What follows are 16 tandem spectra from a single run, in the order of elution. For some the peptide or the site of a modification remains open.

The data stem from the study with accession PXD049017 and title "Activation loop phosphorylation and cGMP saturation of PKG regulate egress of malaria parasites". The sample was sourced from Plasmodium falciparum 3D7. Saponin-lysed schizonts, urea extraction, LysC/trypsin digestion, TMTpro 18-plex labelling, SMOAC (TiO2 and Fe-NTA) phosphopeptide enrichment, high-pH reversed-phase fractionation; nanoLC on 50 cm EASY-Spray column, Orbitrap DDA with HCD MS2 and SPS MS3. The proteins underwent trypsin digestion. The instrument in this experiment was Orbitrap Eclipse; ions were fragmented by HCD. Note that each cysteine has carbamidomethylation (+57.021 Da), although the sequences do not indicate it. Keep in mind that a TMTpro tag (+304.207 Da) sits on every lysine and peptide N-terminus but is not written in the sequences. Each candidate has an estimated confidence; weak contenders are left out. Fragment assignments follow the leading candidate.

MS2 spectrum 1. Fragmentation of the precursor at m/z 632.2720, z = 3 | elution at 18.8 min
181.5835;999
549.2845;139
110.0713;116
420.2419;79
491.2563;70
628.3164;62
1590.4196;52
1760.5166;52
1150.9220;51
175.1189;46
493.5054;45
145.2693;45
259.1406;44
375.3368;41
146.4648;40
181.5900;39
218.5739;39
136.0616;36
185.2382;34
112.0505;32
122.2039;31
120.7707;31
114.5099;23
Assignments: imm. H at 110.0713; y1 at 175.1189; y2-NH3 at 259.1406; b1 at 420.2419; y4 at 491.2563; b2 at 549.2845; y5 at 628.3164
Putative peptide: DEHDS(+79.97)NNAHTNTR (90%)

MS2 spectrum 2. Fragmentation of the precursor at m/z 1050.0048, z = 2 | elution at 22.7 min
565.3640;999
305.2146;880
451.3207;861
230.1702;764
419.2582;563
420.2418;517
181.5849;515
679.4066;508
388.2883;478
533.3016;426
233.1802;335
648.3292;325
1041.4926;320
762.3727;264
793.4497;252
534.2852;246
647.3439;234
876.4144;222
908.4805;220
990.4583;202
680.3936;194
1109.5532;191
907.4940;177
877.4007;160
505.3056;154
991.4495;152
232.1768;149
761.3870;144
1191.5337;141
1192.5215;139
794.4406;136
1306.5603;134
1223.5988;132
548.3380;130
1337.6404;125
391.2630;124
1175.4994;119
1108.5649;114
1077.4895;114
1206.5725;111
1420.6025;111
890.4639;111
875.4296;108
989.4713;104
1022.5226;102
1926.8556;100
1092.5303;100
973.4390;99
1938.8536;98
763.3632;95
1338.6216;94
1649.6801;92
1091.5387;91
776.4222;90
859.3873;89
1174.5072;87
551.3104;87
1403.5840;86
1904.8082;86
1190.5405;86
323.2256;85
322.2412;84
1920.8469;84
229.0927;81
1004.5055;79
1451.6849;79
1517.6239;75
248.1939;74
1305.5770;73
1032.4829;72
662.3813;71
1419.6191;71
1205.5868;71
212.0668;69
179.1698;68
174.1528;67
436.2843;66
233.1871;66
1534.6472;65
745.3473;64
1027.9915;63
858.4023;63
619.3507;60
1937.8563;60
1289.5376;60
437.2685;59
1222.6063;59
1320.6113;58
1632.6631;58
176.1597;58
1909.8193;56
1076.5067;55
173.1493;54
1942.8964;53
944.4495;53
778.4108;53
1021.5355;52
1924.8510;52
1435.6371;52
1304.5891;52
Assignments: whole tag at 305.2146; b1 at 420.2418; y1 at 451.3207; y2-H2O at 548.3380; y9-H3PO4++ at 619.3507; b4-H2O at 859.3873; b4 at 877.4007; y6 at 1004.5055; precursor-NH3++ at 1041.4926; b6-H2O at 1077.4895; y8-NH3 at 1205.5868; y8 at 1222.6063
Putative peptide: DTY(+79.97)IFAS(+79.97)ASLDK (25%); else DTY(+79.97)IFASAS(+79.97)LDK (15%)
The peaks do not settle the modification site.

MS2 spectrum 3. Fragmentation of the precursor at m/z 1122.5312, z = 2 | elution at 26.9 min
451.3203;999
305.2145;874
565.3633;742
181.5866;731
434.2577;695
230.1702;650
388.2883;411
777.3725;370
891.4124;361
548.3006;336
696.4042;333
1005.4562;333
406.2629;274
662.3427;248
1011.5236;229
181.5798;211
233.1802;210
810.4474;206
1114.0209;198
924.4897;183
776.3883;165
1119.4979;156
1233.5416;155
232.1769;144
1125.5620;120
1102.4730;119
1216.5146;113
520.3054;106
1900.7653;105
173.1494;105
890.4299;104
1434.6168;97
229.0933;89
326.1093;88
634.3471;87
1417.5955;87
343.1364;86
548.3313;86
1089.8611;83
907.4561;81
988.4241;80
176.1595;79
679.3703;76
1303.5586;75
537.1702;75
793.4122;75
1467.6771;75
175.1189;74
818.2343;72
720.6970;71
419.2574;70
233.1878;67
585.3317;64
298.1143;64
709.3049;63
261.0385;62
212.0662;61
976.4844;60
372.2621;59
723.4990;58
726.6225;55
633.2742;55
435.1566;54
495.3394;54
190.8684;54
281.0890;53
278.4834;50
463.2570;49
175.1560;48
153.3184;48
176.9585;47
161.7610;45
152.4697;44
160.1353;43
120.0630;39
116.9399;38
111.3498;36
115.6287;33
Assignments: none
Putative peptide: no peptide assigned

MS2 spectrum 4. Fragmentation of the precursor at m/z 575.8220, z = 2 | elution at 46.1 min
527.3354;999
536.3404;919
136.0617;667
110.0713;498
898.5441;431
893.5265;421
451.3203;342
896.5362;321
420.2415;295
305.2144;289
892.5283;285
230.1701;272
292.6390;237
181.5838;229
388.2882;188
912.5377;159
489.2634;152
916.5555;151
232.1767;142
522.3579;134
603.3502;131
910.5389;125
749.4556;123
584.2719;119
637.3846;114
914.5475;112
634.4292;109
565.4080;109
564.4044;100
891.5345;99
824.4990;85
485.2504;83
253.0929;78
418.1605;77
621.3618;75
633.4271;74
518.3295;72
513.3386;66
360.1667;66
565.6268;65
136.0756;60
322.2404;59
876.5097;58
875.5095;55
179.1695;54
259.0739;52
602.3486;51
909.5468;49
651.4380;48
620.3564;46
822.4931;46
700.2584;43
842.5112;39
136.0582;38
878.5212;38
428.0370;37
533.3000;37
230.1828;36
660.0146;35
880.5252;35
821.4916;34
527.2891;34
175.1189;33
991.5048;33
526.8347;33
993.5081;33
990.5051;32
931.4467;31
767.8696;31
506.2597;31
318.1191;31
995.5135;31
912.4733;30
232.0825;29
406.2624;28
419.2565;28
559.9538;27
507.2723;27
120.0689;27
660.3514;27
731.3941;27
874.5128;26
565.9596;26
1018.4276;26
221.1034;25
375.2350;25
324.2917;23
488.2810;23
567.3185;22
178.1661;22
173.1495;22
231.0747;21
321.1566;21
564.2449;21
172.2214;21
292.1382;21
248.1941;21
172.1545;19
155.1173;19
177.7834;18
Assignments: none
Putative peptide: unidentified

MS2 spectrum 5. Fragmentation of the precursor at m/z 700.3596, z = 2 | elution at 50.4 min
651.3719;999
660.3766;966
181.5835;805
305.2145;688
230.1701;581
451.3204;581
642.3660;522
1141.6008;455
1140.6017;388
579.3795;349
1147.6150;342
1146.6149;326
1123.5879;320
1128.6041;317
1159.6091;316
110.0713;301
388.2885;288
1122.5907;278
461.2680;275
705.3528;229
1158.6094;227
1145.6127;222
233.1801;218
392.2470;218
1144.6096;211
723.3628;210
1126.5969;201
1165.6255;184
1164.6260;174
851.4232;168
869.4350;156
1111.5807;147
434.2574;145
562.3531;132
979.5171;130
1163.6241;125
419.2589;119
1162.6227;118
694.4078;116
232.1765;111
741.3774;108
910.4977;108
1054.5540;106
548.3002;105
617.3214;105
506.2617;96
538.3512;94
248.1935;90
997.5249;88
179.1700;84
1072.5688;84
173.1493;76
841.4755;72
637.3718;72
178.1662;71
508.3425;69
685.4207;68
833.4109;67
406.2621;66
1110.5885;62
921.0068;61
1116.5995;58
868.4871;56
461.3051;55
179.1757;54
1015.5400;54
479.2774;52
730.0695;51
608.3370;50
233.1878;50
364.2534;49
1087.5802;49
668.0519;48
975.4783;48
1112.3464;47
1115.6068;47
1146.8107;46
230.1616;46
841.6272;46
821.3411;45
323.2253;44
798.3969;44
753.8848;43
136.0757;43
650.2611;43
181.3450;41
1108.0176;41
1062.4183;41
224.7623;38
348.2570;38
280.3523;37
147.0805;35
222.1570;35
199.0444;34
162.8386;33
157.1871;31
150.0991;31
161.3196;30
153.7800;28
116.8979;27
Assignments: none
Putative peptide: no confident match

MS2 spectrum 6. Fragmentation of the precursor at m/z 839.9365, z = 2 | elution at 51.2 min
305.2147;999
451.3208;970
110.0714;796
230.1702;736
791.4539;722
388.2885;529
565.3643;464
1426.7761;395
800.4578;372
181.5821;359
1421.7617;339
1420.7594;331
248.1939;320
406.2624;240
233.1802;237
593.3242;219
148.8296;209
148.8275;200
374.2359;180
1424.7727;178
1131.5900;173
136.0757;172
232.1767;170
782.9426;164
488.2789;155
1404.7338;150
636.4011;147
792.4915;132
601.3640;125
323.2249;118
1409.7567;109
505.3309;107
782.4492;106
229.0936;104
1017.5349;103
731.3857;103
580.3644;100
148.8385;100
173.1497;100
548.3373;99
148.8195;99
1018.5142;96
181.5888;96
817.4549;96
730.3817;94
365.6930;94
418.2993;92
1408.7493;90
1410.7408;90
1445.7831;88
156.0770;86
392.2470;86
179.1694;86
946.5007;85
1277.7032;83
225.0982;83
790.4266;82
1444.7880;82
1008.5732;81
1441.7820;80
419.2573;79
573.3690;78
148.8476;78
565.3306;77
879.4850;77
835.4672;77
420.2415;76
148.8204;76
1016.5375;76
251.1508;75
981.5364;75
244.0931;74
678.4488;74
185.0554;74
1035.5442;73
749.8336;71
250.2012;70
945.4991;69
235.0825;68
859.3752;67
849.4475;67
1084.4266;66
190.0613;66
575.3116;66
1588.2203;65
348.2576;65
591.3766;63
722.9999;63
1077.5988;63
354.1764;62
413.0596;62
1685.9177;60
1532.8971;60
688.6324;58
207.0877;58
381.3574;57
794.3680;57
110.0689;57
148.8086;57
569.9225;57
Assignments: whole tag at 305.2147; y1 at 451.3208; b2-H3PO4 at 488.2789; y2-NH3 at 548.3373; y2 at 565.3643; b3-H3PO4 at 601.3640; y3 at 636.4011; y5 at 879.4850; b6-H3PO4 at 945.4991; b7-H3PO4 at 1016.5375
Putative peptide: S(+79.97)NLTNEANK (80%)

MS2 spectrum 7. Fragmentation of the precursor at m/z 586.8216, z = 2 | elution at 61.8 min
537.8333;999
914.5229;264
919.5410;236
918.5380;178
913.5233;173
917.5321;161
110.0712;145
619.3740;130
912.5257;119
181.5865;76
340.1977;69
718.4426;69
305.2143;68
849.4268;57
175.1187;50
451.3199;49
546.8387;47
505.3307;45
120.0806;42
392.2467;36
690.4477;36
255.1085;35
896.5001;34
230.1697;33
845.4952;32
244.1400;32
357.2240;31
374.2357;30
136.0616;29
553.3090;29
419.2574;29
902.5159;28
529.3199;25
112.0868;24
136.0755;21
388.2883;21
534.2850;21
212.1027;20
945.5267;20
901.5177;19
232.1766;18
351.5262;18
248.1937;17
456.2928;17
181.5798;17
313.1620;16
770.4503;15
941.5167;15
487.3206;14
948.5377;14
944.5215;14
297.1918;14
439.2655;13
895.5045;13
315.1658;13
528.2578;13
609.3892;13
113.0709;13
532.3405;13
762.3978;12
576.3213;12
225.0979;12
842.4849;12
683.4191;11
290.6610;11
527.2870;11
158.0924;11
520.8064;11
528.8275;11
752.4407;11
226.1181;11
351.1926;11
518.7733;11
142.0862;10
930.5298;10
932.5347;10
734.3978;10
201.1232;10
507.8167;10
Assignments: imm. R-NH3 at 112.0868; y1-NH3 at 158.0924; y1 at 175.1187; y2-H3PO4 at 244.1400; whole tag at 305.2143; y3-H3PO4 at 357.2240; b1 at 392.2467; y4-H3PO4 at 456.2928; b2-H2O at 487.3206; b2 at 505.3307; precursor-H3PO4++ at 537.8333; b3 at 619.3740; y6-H3PO4 at 683.4191; a4 at 690.4477; b4 at 718.4426
Putative peptide: SLNVIS(+79.97)R (40%); else SLNVLS(+79.97)R (40%)
Leucine and isoleucine cannot be told apart here.

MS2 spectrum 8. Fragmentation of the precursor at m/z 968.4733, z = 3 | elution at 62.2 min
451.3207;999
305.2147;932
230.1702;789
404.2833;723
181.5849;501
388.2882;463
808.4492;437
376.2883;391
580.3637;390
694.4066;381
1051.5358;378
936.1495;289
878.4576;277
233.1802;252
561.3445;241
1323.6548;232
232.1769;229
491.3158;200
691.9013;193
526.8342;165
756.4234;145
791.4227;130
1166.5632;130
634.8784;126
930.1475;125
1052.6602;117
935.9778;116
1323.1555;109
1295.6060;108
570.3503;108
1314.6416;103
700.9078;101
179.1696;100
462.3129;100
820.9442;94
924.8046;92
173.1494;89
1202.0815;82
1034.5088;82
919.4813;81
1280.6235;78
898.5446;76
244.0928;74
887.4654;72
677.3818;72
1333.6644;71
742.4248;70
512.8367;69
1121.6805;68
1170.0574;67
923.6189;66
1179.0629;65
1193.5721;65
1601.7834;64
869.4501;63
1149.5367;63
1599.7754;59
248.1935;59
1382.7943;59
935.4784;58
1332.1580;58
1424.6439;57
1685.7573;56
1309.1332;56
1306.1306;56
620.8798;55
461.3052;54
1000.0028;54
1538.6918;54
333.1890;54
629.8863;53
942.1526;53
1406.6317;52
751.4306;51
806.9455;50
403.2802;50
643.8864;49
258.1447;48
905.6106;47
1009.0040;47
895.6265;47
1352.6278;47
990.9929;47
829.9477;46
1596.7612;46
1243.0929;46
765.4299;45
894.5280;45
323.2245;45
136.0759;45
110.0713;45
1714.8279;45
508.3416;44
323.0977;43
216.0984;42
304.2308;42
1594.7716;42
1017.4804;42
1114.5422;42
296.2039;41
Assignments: none
Putative peptide: unidentified

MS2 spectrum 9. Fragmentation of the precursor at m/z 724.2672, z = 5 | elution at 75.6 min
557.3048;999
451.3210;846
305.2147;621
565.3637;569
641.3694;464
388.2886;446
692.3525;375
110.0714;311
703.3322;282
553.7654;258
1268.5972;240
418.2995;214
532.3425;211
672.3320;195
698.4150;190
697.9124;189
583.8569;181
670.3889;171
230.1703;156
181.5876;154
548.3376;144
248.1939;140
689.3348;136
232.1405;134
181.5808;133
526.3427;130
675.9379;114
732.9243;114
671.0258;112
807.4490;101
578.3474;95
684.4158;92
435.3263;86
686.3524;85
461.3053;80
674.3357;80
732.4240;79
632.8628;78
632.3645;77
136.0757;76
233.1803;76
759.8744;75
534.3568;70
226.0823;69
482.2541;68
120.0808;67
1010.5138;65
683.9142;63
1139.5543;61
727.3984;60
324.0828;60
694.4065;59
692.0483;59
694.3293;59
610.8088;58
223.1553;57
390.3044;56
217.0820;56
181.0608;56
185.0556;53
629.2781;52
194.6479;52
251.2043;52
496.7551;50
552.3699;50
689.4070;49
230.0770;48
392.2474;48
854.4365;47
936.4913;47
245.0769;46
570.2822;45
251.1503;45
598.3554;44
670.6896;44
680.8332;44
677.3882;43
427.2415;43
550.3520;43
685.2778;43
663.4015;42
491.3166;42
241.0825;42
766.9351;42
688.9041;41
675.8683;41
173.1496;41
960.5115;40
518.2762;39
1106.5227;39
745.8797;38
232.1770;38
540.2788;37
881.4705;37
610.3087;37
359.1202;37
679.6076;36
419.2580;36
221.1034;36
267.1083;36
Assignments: none
Putative peptide: unassigned

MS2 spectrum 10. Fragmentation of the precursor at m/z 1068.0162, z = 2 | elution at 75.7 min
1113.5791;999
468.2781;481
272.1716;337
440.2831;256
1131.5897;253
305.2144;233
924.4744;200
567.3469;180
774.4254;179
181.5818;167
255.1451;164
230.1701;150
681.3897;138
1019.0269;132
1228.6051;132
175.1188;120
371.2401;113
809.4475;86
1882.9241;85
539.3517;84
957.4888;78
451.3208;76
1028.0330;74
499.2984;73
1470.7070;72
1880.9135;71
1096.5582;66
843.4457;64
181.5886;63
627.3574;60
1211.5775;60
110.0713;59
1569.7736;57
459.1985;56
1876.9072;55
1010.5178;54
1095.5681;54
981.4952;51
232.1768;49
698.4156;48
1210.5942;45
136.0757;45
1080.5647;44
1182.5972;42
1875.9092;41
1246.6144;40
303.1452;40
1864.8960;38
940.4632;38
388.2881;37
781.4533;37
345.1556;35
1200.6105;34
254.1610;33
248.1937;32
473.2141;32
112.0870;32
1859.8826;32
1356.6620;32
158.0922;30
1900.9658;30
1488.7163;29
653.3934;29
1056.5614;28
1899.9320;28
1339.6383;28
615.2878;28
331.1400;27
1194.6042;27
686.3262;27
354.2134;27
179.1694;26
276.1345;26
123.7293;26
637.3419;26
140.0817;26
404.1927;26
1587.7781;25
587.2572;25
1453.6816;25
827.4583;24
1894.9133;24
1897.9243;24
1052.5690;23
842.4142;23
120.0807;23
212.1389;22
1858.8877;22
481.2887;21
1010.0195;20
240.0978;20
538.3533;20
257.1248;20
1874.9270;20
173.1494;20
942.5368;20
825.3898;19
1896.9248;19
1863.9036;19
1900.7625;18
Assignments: none
Putative peptide: unassigned

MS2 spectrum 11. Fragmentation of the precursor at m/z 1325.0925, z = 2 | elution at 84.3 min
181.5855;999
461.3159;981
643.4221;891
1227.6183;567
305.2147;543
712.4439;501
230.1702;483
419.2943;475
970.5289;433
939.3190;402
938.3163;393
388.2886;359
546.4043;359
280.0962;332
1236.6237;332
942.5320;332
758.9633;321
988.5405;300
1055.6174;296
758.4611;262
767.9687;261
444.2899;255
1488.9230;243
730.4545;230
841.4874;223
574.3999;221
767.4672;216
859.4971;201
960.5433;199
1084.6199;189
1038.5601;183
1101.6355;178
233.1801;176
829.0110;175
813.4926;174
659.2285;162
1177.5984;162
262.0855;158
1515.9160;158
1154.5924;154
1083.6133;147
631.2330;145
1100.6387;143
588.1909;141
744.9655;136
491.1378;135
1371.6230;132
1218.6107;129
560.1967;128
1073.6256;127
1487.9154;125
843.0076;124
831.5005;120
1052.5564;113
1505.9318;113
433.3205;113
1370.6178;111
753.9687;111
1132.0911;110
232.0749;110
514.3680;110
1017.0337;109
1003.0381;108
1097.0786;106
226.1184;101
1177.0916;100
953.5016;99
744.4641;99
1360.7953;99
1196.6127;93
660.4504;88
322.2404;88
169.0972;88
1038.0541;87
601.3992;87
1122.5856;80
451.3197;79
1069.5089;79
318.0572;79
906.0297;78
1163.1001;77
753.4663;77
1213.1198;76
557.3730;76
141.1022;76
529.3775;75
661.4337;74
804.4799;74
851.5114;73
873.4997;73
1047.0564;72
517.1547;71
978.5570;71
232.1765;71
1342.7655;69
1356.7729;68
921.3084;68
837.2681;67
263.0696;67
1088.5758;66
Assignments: none
Putative peptide: no confident match

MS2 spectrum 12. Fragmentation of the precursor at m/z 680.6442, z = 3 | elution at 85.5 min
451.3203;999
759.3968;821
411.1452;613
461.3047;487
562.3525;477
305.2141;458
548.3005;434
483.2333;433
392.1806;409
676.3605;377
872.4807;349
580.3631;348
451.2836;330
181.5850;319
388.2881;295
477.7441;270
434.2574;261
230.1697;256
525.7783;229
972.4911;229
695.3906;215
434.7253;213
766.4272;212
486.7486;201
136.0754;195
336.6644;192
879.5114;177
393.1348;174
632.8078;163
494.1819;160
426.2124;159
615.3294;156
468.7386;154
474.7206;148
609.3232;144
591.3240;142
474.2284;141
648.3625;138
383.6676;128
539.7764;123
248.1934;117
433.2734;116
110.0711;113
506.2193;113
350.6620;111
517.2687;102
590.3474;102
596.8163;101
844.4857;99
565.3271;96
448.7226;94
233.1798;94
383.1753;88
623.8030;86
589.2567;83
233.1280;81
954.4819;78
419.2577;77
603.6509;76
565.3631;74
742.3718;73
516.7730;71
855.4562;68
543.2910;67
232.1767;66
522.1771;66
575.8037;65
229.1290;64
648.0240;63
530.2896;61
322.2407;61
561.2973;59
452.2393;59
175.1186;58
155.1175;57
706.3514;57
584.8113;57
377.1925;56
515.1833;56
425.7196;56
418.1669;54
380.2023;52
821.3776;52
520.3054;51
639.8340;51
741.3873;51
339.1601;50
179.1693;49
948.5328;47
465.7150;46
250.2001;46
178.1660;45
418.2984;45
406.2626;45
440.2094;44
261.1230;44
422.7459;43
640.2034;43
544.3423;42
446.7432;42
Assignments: none
Putative peptide: not identified

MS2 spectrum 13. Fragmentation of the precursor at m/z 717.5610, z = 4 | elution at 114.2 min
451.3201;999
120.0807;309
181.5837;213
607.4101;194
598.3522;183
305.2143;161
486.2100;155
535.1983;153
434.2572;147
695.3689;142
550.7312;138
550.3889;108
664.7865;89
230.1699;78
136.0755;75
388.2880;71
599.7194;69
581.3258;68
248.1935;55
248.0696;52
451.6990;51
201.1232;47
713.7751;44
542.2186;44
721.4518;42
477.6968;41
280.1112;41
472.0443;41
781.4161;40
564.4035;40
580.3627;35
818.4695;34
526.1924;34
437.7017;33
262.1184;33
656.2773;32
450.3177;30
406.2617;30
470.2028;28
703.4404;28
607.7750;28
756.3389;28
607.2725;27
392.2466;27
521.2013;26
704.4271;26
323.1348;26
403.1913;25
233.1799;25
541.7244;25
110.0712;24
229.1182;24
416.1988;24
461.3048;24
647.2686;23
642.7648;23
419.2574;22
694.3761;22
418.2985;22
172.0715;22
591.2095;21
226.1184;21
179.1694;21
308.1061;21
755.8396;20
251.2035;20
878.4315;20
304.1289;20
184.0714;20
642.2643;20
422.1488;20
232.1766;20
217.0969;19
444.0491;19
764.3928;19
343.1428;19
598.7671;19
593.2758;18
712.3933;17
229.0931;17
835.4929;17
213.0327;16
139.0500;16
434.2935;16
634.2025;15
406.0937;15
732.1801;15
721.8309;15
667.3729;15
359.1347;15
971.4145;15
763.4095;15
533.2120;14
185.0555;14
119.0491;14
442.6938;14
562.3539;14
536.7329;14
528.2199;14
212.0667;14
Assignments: none
Putative peptide: no reliable match

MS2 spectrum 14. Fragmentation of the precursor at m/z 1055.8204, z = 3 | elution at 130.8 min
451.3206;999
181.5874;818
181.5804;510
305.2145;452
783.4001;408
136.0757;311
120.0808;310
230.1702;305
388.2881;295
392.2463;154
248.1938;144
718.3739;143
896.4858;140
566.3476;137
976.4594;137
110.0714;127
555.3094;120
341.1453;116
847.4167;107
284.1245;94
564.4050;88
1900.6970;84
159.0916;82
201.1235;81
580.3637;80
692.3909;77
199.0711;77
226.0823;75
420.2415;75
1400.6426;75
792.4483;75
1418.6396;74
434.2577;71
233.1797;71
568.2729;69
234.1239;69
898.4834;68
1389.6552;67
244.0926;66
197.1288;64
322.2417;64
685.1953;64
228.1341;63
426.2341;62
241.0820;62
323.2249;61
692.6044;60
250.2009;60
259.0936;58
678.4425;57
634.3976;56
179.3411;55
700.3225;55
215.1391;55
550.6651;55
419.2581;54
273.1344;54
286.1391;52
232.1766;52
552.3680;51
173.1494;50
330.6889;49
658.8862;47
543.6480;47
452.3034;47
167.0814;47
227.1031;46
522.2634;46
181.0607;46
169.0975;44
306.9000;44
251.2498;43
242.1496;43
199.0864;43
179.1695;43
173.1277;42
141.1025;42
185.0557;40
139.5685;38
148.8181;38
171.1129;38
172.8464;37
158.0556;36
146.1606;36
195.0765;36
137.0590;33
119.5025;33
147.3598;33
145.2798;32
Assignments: none
Putative peptide: none found

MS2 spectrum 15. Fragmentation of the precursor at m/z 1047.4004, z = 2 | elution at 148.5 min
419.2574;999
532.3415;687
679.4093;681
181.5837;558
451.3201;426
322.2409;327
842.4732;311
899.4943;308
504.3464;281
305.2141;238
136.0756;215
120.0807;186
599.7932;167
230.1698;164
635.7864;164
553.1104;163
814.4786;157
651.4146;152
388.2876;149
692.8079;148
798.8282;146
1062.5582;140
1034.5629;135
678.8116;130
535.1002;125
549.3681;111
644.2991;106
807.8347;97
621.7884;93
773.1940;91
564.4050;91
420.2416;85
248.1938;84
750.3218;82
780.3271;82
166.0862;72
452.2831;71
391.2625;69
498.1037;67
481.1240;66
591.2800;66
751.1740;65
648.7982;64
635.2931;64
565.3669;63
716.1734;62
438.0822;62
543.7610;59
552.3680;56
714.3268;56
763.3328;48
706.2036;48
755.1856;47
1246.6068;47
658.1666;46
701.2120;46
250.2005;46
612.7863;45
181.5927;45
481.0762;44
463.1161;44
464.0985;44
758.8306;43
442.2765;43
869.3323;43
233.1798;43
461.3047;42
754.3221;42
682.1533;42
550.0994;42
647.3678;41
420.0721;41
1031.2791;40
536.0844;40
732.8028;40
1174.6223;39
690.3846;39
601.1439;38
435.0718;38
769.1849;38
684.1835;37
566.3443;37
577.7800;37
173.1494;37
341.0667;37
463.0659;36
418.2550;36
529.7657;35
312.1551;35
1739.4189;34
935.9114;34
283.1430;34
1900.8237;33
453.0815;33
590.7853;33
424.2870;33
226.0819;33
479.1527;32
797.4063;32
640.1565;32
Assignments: none
Putative peptide: no reliable match

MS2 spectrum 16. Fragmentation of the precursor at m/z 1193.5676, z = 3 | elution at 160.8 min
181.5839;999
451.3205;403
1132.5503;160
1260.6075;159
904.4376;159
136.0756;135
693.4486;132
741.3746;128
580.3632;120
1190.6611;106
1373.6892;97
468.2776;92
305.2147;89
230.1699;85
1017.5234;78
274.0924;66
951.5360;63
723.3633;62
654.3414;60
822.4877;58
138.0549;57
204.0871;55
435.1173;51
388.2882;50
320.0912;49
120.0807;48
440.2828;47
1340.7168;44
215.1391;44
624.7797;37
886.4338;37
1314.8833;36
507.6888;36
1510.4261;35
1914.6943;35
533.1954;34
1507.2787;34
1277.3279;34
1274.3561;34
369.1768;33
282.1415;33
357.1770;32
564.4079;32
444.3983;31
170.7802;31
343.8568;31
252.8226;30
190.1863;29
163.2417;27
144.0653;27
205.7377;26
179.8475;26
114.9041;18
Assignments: none
Putative peptide: not identified